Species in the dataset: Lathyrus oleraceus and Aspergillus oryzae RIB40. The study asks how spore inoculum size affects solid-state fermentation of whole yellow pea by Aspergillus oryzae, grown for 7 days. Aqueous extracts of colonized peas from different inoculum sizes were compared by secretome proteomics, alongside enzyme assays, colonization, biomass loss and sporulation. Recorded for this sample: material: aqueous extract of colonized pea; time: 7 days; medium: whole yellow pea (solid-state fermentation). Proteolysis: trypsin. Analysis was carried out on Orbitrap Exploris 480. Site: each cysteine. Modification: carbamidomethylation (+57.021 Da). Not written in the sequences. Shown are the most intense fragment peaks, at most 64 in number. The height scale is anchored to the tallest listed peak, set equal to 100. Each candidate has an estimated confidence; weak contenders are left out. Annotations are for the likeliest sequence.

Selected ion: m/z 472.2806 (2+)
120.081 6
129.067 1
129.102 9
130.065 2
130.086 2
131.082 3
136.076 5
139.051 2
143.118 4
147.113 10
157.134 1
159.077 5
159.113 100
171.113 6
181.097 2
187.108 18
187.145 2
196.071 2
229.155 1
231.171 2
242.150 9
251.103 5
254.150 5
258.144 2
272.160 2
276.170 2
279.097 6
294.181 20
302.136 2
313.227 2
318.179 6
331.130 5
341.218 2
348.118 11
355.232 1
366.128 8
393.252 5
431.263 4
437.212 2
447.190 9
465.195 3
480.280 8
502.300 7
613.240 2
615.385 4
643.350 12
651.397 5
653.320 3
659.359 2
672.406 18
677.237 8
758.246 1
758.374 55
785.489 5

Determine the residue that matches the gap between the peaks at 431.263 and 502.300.
The step is 71.037; alanine (A) has residue mass 71.037 and matches it.

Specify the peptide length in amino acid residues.
10 residues in total.

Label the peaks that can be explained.
129.102 → y1-H2O
130.086 → y1-NH3
131.082 → a2
147.113 → y1
159.077 → b2
254.150 → b3-H2O
272.160 → b3
318.179 → y3
393.252 → y8(2+)
431.263 → y4
502.300 → y5
615.385 → y6
672.406 → y7
785.489 → y8

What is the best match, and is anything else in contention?
GTLGLALGNK
Assignment confidence: 99%
Alternative assignments: -

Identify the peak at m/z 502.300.
Identity of m/z 502.300: y5 - the last 5 residues (ALGNK), charge 1+.

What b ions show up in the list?
b2 and b3.